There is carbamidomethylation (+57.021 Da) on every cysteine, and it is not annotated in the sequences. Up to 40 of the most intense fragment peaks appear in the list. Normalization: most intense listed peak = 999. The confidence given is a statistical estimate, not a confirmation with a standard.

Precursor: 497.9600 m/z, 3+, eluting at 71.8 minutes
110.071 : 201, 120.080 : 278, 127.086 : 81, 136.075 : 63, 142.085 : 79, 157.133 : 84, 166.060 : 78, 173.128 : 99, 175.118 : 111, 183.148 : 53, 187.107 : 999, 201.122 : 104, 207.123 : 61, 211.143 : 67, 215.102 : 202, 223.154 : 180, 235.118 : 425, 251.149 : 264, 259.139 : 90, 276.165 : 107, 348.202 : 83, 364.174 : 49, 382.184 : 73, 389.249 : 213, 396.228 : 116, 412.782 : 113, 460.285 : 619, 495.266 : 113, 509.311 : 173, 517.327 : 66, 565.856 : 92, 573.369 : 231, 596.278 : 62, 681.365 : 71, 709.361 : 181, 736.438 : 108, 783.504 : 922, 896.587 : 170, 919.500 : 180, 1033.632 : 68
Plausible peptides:
1. DVFPHLPLIAITR	99%
PTMs: none
Monoisotopic mass: 1490.8609 Da
Precursor error: -1.8 ppm
Bond coverage: 10 of 12
Source protein: Lon protease homolog, mitochondrial (LONP1, P36776)
Location: 119-131
Species: Homo sapiens
Neutral mass: 1490.858 Da
Order taken from the database: D1-V2, P7-L8
Annotated peaks:
187.107	a2
783.504	y7
460.285	y4
235.118	int PH
120.080	immonium F
251.149	int HL
573.369	y5
389.249	y3
215.102	b2
110.071	immonium H
709.361	b6
919.500	b8
223.154	int HL-CO
896.587	y8
495.266	int FPHL
175.118	y1
276.165	y2
565.856	y10++
259.139	y2-NH3
348.202	int PHL
382.184	int FPH
681.365	a6
211.143	int LP
517.327	y9++
596.278	b5
207.123	int PH-CO
183.148	int LP-CO

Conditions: The sample originates from Homo sapiens. Fragmented by HCD.